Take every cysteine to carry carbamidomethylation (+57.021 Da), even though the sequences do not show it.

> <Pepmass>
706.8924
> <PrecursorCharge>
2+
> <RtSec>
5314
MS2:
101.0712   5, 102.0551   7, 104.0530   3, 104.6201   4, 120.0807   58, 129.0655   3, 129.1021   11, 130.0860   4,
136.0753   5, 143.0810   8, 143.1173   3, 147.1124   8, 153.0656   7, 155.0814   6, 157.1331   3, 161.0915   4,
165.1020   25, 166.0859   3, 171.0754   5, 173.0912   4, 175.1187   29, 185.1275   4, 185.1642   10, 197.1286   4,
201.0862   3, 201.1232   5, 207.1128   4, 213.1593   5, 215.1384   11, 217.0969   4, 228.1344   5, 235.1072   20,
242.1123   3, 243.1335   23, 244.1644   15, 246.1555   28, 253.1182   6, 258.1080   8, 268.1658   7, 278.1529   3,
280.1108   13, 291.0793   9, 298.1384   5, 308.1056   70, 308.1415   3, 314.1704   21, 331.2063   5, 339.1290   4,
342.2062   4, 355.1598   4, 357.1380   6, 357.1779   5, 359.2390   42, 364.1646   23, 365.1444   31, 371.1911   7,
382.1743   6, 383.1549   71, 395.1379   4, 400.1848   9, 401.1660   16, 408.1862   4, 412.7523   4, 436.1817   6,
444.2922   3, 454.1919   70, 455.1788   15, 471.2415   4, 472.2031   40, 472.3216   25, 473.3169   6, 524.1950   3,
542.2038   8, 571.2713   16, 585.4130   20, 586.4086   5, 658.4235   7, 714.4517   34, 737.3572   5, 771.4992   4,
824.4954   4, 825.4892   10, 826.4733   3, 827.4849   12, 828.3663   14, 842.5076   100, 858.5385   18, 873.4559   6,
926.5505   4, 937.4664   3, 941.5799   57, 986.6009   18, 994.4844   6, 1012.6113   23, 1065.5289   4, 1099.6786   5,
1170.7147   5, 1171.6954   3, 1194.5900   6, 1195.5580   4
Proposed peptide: [Gln->pyro-Glu]-QTSTAVQELILAR, probability 99%
Molecular formula: C61H105N17O21
Error: +2.2 ppm
Share of listed intensity explained: 54%
Cleavages seen: 9 of 12
Protein's organism: Marchantia polymorpha
Annotation:
ion	m/z
y1+	175.1187
y2+	246.1555
y3+	359.2390
y4+	472.3216
y5+	585.4130
y6+	714.4517
y7+	842.5076
y8+	941.5799
y9+	1012.6113
b4+	401.1660
b5+	472.2031
b6+	571.2713
b8+	828.3663
y7-H2O+	824.4954
y7-NH3+	825.4892
y7-H2O++	412.7523
b4-H2O+	383.1549
b5-H2O+	454.1919
b5-NH3+	455.1788
internal-TA-H2O	155.0814
internal-LA-CO	157.1331
internal-TA	173.0912
internal-LA	185.1275
internal-EL-CO	215.1384
internal-VQ	228.1344
internal-EL	243.1335
internal-QE	258.1080
internal-VQE	357.1779
internal-QEL	371.1911
imm Q	101.0712
imm E	102.0551

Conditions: Sample source (organism): Marchantia polymorpha. Experimental condition: run type: fraction series; material: thallus with rhizoids; pooled conditions: Tak-1, Tak-2, Mpfer-1, Mpmri-1; extract: strong cation exchange fractionation; fraction: SCX fraction 7. Cleavage enzyme: trypsin. Peptides were fragmented with HCD and the spectra were recorded on Q Exactive Plus.